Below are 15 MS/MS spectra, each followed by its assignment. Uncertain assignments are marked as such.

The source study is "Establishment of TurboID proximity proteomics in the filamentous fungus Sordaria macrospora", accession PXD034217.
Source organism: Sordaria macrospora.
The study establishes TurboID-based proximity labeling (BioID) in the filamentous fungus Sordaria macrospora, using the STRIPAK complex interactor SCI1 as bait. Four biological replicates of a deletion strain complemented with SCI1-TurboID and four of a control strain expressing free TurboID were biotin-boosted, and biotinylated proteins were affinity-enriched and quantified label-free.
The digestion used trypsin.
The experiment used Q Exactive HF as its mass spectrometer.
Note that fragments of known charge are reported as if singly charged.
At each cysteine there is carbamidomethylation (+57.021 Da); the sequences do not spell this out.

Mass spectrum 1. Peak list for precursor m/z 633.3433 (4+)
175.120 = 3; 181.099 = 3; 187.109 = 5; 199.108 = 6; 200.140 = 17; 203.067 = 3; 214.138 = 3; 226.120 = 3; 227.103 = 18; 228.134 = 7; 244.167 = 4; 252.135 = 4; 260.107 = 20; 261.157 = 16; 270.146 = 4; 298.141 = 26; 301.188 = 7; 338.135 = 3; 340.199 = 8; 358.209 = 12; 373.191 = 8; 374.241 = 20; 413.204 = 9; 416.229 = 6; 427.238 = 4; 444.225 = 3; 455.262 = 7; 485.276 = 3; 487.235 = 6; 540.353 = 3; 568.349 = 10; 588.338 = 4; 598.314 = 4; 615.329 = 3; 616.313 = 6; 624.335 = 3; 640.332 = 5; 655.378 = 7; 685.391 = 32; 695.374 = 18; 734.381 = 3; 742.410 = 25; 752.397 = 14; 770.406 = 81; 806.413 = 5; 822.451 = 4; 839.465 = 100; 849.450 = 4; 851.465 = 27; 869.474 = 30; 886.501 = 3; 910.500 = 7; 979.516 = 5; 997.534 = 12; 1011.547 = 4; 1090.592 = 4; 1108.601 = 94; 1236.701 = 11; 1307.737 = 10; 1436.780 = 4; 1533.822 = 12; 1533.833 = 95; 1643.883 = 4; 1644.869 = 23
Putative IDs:
- KAGTPLSDVQPEAKPTAPGPSSLGPK, 0.99
Ion assignments: y2 244.167, y3 301.188, y6 588.338, y7 685.391, y8 742.410, y9 839.465, y10 910.500, y11 1011.547, y12 1108.601, y13 1236.701, y14 1307.737, y15 1436.780, y16 1533.833, b2 200.140, b4 358.209, b5 455.262, b5++ 228.134, b6 568.349, b7 655.378, b8 770.406, b9 869.474, b10 997.534, y12-H2O 1090.592, y17-H2O 1643.883, y17-NH3 1644.869, b4-H2O 340.199, b8-H2O 752.397, b9-H2O 851.465, b10-H2O 979.516, a6 540.353, internal TP-H2O 181.099, internal TP 199.108, internal SD 203.067, internal QP 226.120, internal PE 227.103, internal PGP 252.135, internal PTA 270.146, internal PEA 298.141, internal PLSD 413.204, internal PEAKPT 624.335, internal PLSDVQ 640.332

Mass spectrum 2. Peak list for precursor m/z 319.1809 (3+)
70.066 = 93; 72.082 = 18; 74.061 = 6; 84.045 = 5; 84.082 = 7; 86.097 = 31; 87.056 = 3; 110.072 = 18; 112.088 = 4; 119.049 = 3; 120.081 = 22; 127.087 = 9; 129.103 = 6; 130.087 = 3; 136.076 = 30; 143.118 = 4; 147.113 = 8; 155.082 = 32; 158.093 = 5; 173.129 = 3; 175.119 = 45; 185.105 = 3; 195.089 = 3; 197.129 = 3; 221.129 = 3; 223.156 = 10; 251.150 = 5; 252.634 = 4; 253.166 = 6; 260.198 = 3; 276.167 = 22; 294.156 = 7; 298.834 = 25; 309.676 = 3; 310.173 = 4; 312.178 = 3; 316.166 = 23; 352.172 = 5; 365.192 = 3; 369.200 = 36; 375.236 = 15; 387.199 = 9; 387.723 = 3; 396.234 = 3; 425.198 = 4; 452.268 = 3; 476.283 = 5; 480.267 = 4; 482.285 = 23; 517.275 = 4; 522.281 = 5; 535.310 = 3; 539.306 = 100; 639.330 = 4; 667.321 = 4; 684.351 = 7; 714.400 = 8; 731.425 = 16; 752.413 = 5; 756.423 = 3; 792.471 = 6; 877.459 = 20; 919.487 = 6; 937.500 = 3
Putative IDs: no confident match

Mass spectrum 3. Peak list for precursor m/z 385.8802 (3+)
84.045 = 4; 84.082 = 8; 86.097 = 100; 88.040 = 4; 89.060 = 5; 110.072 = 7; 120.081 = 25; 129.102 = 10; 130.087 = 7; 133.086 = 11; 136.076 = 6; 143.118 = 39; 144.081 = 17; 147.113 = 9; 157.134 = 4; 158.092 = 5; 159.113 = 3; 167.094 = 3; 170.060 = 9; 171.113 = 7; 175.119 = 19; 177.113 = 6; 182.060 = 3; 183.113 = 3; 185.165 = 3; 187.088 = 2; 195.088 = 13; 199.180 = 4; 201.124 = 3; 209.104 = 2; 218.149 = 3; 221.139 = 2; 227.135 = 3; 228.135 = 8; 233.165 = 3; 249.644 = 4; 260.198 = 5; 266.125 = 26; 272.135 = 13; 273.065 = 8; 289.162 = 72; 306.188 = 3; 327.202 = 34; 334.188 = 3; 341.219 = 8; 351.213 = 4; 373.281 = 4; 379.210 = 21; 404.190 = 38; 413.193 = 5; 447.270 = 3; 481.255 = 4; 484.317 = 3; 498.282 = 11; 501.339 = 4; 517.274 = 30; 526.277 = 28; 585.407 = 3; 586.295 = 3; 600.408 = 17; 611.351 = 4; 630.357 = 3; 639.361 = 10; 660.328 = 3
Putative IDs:
- GHALFLLDNR, 0.99
Ion assignments: y1 175.119, y2 289.162, y3 404.190, y4 517.274, y5 630.357, b2 195.088, b3 266.125, b4 379.210, b5 526.277, b6 639.361, y1-NH3 158.092, y2-NH3 272.135, a2 167.094, a4 351.213, a5 498.282, internal HA 209.104, imm. L/I 86.097, imm. D 88.040, imm. H 110.072, imm. F 120.081

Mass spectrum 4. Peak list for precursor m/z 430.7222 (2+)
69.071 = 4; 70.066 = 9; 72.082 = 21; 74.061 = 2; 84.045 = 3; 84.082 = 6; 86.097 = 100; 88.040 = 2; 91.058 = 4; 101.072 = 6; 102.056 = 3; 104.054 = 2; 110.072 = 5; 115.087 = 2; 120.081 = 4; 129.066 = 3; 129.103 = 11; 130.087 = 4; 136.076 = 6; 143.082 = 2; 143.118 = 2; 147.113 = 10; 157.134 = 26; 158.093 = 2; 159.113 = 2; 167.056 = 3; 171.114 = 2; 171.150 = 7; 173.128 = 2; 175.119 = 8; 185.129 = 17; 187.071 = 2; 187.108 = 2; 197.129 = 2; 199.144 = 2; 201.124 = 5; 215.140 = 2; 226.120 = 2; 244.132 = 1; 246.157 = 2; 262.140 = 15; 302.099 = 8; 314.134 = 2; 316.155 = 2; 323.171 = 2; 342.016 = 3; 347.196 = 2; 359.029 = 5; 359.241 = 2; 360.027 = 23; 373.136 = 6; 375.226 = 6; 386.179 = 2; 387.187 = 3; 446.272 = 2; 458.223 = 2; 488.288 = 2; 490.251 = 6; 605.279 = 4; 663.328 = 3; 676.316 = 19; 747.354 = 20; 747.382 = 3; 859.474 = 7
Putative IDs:
- IAADDIDK, 0.99
Ion assignments: y1 147.113, y2 262.140, y3 375.226, y4 490.251, y5 605.279, y6 676.316, y7 747.354, b2 185.129, y1-H2O 129.103, y1-NH3 130.087, y2-H2O 244.132, a2 157.134, internal AA-CO 115.087, internal AA 143.082, internal AD 187.071, internal ADD 302.099, internal AADD 373.136, imm. K-NH3 84.082, imm. L/I 86.097, imm. D 88.040

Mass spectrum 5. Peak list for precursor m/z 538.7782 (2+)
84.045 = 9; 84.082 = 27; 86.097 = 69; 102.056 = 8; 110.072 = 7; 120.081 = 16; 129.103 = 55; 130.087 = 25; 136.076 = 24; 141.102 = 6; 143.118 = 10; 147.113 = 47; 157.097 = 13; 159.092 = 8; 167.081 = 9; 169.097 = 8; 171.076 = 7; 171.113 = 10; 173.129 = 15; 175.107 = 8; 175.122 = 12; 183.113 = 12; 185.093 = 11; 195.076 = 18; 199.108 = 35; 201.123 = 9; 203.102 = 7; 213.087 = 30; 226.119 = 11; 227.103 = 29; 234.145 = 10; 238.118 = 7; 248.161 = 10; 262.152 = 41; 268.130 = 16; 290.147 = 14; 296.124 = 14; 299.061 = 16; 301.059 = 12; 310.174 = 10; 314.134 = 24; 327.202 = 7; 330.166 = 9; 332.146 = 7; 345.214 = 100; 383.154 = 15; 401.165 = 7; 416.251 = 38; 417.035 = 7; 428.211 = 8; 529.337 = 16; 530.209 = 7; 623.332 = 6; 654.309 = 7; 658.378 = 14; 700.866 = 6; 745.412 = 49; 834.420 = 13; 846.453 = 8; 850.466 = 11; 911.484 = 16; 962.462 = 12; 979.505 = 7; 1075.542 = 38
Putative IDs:
- (+42.01)-STTSEIAPTK, 0.99
Ion assignments: y1 147.113, y2 248.161, y3 345.214, y4 416.251, y5 529.337, y6 658.378, y7 745.412, y8 846.453, b3 332.146, y1-H2O 129.103, y1-NH3 130.087, y3-H2O 327.202, b2-H2O 213.087, b3-H2O 314.134, b4-H2O 401.165, b5-H2O 530.209, a1 102.056, a2 203.102, internal AP-CO 141.102, internal AP 169.097, internal PT-CO 171.113, internal PT 199.108, internal SEI 330.166, imm. E-H2O 84.045, imm. K-NH3 84.082, imm. L/I 86.097

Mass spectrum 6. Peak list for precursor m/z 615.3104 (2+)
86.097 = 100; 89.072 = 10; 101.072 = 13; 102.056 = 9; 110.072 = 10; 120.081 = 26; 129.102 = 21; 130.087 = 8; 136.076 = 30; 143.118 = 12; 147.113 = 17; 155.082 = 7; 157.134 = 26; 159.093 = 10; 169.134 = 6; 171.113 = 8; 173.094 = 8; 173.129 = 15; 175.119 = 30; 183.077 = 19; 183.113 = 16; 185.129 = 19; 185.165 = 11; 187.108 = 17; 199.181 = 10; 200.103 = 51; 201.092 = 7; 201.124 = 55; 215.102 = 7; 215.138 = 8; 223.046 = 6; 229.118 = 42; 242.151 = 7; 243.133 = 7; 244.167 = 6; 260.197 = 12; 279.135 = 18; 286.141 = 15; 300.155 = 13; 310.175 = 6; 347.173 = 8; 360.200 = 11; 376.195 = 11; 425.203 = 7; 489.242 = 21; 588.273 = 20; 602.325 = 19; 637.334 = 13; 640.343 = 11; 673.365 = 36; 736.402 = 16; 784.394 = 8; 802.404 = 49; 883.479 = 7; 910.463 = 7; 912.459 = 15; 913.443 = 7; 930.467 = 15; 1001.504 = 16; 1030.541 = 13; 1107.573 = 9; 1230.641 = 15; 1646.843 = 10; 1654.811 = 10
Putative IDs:
- DLAQEAIENAR, 0.99
Ion assignments: y1 175.119, y3 360.200, y4 489.242, y5 602.325, y6 673.365, y7 802.404, y8 930.467, y9 1001.504, b2 229.118, b3 300.155, y7-H2O 784.394, y8-H2O 912.459, y8-NH3 913.443, a2 201.124, internal LA-CO 157.134, internal LA 185.129, internal AQ 200.103, internal IE-CO 215.138, internal IE 243.133, imm. L/I 86.097, imm. Q 101.072, imm. E 102.056

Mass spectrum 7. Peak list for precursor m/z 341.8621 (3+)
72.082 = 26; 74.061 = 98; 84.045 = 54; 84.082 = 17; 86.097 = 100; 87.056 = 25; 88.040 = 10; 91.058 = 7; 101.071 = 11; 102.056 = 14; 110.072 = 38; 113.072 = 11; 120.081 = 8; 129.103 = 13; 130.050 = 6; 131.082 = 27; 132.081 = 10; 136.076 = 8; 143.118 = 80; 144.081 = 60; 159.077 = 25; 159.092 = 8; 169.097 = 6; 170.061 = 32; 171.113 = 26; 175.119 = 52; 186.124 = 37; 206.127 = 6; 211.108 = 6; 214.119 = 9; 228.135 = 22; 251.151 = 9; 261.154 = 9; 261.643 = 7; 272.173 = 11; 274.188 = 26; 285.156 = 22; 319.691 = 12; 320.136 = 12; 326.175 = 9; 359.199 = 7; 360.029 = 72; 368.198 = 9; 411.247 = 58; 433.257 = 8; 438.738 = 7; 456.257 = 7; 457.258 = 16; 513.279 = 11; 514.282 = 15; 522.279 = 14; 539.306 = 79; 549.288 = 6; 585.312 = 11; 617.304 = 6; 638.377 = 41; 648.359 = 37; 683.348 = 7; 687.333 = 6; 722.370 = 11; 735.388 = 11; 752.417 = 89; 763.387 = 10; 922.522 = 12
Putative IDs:
- SPRPSLNPR, 0.60
- none of these, 0.40
Ion assignments: y1 175.119, y2 272.173, b6++ 319.691, b7 752.417, y5-NH3++ 285.156, y7-H2O++ 411.247, b7-NH3 735.388, b7-NH3++ 368.198, imm. L/I 86.097, imm. N 87.056

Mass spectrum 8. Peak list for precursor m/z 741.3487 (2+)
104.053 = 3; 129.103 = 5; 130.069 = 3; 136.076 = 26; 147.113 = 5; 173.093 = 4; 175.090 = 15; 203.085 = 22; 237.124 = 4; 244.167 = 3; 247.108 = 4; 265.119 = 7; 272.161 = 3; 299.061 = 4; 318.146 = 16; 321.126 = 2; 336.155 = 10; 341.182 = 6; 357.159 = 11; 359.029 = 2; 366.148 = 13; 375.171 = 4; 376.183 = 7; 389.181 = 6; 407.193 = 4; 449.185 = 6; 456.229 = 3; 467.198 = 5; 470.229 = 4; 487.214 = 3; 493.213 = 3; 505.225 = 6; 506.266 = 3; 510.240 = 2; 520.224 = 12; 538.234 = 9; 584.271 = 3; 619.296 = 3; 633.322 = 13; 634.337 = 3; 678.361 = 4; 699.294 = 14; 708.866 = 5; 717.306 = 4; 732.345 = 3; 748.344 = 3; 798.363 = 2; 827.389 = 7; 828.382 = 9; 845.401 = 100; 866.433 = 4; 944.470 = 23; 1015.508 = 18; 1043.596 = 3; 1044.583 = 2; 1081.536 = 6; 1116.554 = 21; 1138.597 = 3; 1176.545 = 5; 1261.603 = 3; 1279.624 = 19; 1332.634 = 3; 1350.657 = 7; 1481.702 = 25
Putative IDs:
- MAYTAVPDKENDK, 0.99
Ion assignments: y1 147.113, y3 376.183, y4 505.225, y5 633.322, y6 748.344, y7 845.401, y8 944.470, y9 1015.508, y10 1116.554, y11 1279.624, y12 1350.657, b2 203.085, b3 366.148, b4 467.198, b5 538.234, y1-H2O 129.103, y4-H2O 487.214, y7-H2O 827.389, y7-NH3 828.382, y11-H2O 1261.603, y12-H2O 1332.634, b4-H2O 449.185, b5-H2O 520.224, b6-H2O 619.296, a2 175.090, a5 510.240, precursor-H2O++ 732.345, precursor 1481.702, internal TA 173.093, internal YT-CO 237.124, internal YT-H2O 247.108, internal YT 265.119, internal TAV 272.161, internal AYT-H2O 318.146, internal AYT 336.155, internal PDK 341.182, internal AYTA 407.193, internal PDKEN 584.271, internal PDKEND 699.294, imm. M 104.053, imm. Y 136.076

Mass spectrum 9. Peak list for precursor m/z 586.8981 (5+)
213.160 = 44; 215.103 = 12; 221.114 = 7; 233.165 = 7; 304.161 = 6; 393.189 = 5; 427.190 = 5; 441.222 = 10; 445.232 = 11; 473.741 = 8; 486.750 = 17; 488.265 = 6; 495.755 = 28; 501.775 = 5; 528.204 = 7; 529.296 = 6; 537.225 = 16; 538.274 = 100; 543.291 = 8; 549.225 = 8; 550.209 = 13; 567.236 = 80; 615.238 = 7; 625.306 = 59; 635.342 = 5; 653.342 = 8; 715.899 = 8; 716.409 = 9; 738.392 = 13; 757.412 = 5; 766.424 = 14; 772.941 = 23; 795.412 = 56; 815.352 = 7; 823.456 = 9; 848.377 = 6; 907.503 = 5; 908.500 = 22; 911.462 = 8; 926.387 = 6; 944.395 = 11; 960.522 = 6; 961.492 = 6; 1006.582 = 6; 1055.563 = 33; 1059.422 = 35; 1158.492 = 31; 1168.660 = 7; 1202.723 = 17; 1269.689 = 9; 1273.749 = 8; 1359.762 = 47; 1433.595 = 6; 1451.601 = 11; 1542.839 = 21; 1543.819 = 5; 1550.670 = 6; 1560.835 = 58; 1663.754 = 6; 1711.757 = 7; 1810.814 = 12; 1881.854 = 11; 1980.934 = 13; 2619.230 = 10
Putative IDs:
- VLVDESLSHSSTDPGHTIFLGLSPHER, 0.99
Ion assignments: y2 304.161, y3 441.222, y3++ 221.114, y4 538.274, y5 625.306, y6 738.392, y7 795.412, y8 908.500, y9 1055.563, y10 1168.660, y11 1269.689, y14 1560.835, y24 2619.230, b2 213.160, y14-H2O 1542.839, y14-NH3 1543.819, internal VD 215.103, internal PGHT 393.189, internal PGHTIF 653.342

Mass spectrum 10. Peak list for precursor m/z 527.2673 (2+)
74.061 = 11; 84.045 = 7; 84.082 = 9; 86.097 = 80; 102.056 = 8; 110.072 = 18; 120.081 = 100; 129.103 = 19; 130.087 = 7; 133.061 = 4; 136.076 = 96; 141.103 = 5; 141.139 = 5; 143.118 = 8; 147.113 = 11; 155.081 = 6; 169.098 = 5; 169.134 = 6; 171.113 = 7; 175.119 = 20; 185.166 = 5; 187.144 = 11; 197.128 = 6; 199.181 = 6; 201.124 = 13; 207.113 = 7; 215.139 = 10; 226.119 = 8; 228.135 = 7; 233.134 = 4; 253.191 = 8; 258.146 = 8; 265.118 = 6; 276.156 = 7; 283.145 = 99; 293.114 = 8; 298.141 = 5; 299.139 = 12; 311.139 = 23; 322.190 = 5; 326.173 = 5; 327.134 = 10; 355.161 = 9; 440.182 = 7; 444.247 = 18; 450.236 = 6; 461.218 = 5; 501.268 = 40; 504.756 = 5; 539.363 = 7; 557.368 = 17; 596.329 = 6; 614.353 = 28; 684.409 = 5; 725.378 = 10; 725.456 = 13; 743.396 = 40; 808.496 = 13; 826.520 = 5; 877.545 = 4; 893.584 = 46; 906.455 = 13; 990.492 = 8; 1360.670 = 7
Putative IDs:
- FYELGPAEK, 0.99
Ion assignments: y1 147.113, y2 276.156, y4 444.247, y5 501.268, y6 614.353, y7 743.396, y8 906.455, b2 311.139, b3 440.182, y1-H2O 129.103, y1-NH3 130.087, y2-H2O 258.146, y7-H2O 725.378, a2 283.145, internal PA-CO 141.103, internal LG-CO 143.118, internal GP 155.081, internal PA 169.098, internal LG 171.113, internal GPA 226.119, internal YE-CO 265.118, internal YE 293.114, internal PAE 298.141, internal GPAE 355.161, imm. E-H2O 84.045, imm. K-NH3 84.082, imm. L/I 86.097, imm. E 102.056, imm. F 120.081, imm. Y 136.076

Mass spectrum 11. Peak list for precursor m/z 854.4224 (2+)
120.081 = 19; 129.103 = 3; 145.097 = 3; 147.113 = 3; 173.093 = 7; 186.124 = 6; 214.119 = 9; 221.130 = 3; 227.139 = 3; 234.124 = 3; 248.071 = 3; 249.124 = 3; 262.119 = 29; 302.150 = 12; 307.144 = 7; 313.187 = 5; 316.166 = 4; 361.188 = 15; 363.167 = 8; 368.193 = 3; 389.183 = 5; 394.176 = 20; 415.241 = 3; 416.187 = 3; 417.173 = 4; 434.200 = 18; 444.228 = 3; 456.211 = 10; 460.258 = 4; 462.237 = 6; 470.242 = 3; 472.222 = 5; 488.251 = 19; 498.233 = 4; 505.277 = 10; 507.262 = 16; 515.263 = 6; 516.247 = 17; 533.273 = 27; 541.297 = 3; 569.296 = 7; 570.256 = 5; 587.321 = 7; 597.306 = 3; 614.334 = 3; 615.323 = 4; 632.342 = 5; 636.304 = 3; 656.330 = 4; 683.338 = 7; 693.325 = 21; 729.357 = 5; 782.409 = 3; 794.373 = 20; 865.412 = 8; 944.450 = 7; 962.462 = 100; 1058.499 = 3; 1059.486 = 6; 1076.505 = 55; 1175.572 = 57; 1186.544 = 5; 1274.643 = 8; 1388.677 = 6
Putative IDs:
- ATFNVVNPATGEISCK, 0.99
Ion assignments: y1 147.113, y2 307.144, y3 394.176, y4 507.262, y5 636.304, y6 693.325, y7 794.373, y8 865.412, y9 962.462, y10 1076.505, y11 1175.572, y12 1274.643, y13 1388.677, b2 173.093, b4 434.200, b5 533.273, b6 632.342, y1-H2O 129.103, y9-H2O 944.450, y10-H2O 1058.499, y10-NH3 1059.486, b3-H2O 302.150, b5-H2O 515.263, b5-NH3 516.247, b6-H2O 614.334, b7-NH3 729.357, a2 145.097, a5 505.277, internal NV-CO 186.124, internal NV 214.119, internal TF-CO 221.130, internal FN-CO 234.124, internal SC 248.071, internal TF 249.124, internal FN 262.119, internal NVV 313.187, internal FNV 361.188, internal TFN 363.167, internal PATGE 456.211, internal FNVV 460.258, internal TFNV 462.237, internal PATGEI 569.296, imm. F 120.081

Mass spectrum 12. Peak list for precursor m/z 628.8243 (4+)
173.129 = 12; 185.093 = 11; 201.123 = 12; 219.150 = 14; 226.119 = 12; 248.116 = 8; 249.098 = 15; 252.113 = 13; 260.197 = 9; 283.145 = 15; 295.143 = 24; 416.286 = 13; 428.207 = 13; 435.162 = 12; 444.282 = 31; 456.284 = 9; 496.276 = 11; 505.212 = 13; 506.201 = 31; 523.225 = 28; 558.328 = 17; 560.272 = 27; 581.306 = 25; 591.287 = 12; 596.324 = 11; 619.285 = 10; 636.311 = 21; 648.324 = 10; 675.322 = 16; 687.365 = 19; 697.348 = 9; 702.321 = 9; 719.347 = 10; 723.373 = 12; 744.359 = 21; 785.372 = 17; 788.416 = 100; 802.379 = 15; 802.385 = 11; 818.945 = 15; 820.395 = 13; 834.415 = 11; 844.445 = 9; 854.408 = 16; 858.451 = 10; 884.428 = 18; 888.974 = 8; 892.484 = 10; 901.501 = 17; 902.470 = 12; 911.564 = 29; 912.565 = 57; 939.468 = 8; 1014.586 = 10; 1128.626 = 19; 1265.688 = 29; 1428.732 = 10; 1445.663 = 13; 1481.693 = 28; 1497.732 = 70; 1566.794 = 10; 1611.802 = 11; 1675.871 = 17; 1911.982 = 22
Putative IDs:
- QHGEAITTVFYHNLITENPSLK, 0.99
Ion assignments: y2 260.197, y4 444.282, y5 558.328, y6 687.365, y7 788.416, y8 901.501, y9 1014.586, y10 1128.626, y11 1265.688, b5 523.225, b6 636.311, b14 1611.802, b2-H2O 248.116, b2-NH3 249.098, b4-NH3 435.162, b5-H2O 505.212, b5-NH3 506.201, b6-NH3 619.285, b7-H2O 719.347, b8-H2O 820.395, b13-NH3 1481.693

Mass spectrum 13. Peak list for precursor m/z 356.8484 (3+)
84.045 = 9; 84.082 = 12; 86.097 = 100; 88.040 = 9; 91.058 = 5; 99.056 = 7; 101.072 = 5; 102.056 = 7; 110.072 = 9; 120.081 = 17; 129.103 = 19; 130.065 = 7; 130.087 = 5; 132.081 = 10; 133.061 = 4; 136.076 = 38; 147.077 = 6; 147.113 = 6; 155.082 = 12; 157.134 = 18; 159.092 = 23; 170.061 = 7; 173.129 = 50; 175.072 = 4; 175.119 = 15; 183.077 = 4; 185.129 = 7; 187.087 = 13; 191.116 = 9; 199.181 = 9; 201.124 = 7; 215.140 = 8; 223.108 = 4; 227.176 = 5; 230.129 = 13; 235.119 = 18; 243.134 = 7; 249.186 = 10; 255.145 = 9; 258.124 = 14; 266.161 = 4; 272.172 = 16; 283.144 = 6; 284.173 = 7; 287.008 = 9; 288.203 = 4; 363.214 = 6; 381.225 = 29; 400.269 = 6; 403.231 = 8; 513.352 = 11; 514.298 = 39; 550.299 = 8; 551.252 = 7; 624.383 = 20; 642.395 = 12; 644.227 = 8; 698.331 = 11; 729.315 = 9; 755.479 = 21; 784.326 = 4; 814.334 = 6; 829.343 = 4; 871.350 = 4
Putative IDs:
- LAWAMDPHK, 0.98
Ion assignments: y1 147.113, y2 284.173, y3 381.225, y3++ 191.116, y6 698.331, b2 185.129, y1-H2O 129.103, y1-NH3 130.087, y2-H2O 266.161, y3-H2O 363.214, a2 157.134, imm. K-NH3 84.082, imm. L/I 86.097, imm. D 88.040, imm. H 110.072, imm. W 159.092

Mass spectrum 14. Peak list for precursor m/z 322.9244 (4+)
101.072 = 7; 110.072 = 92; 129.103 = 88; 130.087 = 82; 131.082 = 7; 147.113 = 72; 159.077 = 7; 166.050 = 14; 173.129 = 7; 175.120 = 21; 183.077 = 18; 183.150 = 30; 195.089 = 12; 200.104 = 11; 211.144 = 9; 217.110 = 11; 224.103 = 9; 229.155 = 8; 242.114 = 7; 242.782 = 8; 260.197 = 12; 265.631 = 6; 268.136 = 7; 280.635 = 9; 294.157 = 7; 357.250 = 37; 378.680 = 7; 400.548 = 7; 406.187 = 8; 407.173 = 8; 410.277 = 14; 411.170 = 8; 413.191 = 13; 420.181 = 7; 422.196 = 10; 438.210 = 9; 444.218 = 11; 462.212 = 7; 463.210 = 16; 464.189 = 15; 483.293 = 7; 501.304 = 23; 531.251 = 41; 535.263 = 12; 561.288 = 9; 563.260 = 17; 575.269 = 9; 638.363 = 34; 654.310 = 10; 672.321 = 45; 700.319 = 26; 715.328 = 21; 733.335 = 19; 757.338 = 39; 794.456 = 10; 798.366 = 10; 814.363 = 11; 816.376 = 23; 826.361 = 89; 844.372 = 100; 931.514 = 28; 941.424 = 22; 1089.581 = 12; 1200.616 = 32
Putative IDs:
- AQGTHGVHGSPLK, 0.99
Ion assignments: y1 147.113, y2 260.197, y3 357.250, y5 501.304, y6 638.363, y8 794.456, y9 931.514, y11 1089.581, b2 200.104, y1-H2O 129.103, y1-NH3 130.087, y5-H2O 483.293, y12-NH3 1200.616, b2-NH3 183.077, internal GSP-H2O 224.103, internal GSP 242.114, internal HGV 294.157, imm. Q 101.072, imm. H 110.072

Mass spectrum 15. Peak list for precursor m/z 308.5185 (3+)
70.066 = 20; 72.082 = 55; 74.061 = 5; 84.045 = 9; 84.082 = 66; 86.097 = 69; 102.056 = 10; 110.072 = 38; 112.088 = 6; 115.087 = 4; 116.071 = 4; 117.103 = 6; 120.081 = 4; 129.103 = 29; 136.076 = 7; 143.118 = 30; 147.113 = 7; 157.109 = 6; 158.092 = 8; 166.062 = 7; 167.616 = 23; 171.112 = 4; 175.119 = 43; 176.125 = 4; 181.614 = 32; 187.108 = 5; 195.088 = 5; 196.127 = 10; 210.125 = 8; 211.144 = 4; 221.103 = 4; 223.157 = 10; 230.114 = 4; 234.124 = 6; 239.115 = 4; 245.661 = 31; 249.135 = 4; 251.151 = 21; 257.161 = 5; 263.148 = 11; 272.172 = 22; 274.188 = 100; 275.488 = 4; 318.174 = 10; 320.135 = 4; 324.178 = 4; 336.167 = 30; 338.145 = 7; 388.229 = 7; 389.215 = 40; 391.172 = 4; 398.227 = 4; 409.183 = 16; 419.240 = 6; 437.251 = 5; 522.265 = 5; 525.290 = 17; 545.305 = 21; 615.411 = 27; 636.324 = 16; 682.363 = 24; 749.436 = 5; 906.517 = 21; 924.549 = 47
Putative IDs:
- KLHGVDVR, 0.99
Ion assignments: y1 175.119, y2 274.188, y3 389.215, y5 545.305, y6 682.363, y7++ 398.227, b7 749.436, y1-H2O 157.109, y1-NH3 158.092, y2-NH3 257.161, b3-NH3++ 181.614, b4-NH3 419.240, b4-NH3++ 210.125, internal HG 195.088, internal LH-CO 223.157, internal LH 251.151, internal HGVD 409.183, imm. V 72.082, imm. K-NH3 84.082, imm. L/I 86.097, imm. H 110.072, imm. R-NH3 112.088, y1 13C 176.125